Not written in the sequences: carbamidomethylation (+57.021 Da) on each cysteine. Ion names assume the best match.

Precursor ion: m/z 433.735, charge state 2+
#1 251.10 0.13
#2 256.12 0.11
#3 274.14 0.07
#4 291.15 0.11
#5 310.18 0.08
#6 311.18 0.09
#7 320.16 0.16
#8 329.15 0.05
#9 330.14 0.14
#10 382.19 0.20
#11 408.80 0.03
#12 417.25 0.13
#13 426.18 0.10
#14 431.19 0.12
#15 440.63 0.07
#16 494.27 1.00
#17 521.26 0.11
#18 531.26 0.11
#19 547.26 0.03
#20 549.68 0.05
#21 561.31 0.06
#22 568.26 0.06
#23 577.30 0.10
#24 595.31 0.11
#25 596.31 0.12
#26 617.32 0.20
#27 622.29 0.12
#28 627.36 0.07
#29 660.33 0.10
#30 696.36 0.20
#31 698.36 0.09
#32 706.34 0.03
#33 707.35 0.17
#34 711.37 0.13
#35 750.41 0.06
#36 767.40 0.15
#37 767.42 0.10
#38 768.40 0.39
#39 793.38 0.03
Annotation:
310.18 → y(2) +YK
494.27 → y(4) +PS
595.31 → y(5) +T
696.36 → y(6) +T
767.40 → y(7) +A
577.30 → y(5)-H2O
Candidate sequences:
  VATTPSYK (99%)
Mods: none
Molecular formula: C39H63N9O13
Matched intensity: 32%
Backbone bonds with an ion: 5 of 7
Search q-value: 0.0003
From protein: GTPase Der (der, A0A0H3CA55)
Protein positions: 546-553
Organism: Caulobacter vibrioides
Precursor neutral mass: 865.455 Da

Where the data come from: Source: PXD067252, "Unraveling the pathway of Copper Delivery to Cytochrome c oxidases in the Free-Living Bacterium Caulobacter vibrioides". Material from Caulobacter vibrioides NA1000 was analysed. Experimental condition: strain: NA1000; material: whole cells. Cleaved with trypsin. The measurements were made on timsTOF Pro.